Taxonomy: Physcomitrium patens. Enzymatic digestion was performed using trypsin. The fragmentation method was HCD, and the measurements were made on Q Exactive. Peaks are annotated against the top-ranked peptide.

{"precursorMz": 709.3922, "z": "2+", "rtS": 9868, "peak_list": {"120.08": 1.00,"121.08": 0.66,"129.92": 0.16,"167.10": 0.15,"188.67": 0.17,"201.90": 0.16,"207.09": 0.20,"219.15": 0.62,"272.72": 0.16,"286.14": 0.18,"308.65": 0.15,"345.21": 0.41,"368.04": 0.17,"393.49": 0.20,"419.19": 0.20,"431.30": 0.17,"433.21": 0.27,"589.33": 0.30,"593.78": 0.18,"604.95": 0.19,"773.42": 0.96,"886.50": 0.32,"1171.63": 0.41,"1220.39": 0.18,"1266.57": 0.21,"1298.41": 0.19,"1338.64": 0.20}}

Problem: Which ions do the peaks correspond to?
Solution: 345.21 -> y3+, 589.33 -> y5+, 773.42 -> y7+, 886.50 -> y8+, 1171.63 -> y11+, 419.19 -> b4+, 219.15 -> a2+, 286.14 -> internal GDI, 433.21 -> internal FGDI, 120.08 -> F immonium

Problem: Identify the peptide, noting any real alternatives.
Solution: VFGDIIPSPFPTK 0.99

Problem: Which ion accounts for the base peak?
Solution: The annotation at m/z 120.08 is F immonium, which stands for the immonium ion of phenylalanine.